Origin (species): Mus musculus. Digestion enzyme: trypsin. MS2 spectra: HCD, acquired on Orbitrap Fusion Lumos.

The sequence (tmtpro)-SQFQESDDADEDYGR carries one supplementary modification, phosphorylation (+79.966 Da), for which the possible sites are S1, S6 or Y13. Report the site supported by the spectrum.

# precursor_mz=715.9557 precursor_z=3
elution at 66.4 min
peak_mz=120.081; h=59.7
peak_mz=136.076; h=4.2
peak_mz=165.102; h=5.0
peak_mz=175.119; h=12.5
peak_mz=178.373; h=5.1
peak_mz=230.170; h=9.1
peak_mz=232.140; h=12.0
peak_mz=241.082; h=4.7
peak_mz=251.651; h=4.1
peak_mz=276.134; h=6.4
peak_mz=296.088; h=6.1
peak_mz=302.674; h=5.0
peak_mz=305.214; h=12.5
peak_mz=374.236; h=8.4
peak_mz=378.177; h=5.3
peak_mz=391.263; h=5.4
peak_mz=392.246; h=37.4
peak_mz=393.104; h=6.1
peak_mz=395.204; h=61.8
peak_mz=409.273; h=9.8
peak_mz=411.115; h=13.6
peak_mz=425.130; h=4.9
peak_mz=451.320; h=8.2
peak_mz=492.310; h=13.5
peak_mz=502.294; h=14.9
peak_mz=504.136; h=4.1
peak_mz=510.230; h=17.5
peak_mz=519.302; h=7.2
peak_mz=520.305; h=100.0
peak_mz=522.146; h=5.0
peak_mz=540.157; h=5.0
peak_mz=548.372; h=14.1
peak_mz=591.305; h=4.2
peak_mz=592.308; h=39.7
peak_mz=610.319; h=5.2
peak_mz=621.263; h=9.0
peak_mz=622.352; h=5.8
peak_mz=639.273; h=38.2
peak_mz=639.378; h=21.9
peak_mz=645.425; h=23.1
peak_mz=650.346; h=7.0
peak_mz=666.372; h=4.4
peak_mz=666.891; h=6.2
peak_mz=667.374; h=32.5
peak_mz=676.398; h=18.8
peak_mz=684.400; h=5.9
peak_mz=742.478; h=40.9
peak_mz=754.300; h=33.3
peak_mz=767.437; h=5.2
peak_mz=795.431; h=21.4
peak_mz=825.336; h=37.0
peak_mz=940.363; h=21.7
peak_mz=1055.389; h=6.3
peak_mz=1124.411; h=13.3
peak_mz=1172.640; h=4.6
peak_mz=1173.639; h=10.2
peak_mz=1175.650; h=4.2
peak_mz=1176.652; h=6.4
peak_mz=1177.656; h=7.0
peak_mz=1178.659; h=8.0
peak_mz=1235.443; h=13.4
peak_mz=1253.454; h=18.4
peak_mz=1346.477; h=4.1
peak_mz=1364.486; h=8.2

(tmtpro)-SQFQES(ph)DDADEDYGR, modified at S6. Looking at b1 at 392.246, b2 at 520.305 and b3 at 667.374, the match is with S6, not with S1. When tested against y3 at 395.204, y5 at 639.273 and y7 at 825.336, the placement at S6 holds and the placement at Y13 does not.

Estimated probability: 0.99
Matched peaks: 175.12: y1, 232.14: y2, 395.20: y3, 510.23: y4, 639.27: y5, 754.30: y6, 825.34: y7, 940.36: y8, 1055.39: y9, 392.25: b1, 520.31: b2, 667.37: b3, 795.43: b4, 378.18: y3-NH3, 621.26: y5-H2O, 1124.41: y10-H3PO4, 1253.45: y11-H3PO4, 502.29: b2-H2O, 650.35: b3-NH3, 492.31: a2, 639.38: a3, 767.44: a4, 276.13: int(QF), 120.08: immonium F, 136.08: immonium Y, 305.21: tag ion